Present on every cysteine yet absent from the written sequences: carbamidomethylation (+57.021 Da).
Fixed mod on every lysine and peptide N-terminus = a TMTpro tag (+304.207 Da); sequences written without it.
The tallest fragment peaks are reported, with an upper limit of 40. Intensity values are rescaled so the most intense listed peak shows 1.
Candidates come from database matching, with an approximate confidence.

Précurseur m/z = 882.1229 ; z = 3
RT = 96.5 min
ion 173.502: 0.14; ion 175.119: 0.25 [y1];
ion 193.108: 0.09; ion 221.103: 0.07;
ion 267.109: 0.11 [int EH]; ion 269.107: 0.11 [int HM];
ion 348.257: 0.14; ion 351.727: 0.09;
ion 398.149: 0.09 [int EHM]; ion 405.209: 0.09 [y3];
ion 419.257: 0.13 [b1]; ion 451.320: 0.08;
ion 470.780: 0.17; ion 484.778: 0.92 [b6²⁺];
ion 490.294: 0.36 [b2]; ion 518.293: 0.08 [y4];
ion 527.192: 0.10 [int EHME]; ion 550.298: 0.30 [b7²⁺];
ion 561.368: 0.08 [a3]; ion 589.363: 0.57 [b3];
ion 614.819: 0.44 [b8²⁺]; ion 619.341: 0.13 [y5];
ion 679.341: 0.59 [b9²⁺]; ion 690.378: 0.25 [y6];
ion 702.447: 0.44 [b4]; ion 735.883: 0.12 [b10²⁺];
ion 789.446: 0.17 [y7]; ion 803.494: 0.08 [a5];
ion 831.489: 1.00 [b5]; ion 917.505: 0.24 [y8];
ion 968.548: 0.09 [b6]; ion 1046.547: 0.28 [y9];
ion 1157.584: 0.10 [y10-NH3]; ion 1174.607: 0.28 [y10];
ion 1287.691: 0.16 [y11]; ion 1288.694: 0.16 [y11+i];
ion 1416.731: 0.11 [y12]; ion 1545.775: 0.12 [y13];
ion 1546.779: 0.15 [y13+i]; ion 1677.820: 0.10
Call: NAVLEHMEELQEQVATLTER, 99%
Mods: only the fixed ones | Elemental formula: C106[13C]7H187N29[15N]2O39S | Precursor error: -1.1 ppm | Share of listed intensity explained: 90% | Backbone bonds with an ion: 18 of 19 | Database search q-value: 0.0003 | Protein: Formin-like 1 (Fmnl1, A0A8I5ZYX6) | Protein's organism: Rattus norvegicus | Observed mass: 2643.347 Da | Stretches of unproven order: T18-E19

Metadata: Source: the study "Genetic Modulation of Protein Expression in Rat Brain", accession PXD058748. Material from Rattus norvegicus was analysed. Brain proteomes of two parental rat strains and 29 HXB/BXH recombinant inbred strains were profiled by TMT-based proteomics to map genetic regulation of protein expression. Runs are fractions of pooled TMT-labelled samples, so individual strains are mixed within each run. Experimental condition: material: whole brain. Protease: trypsin. How were the spectra acquired? On Orbitrap Fusion, using HCD.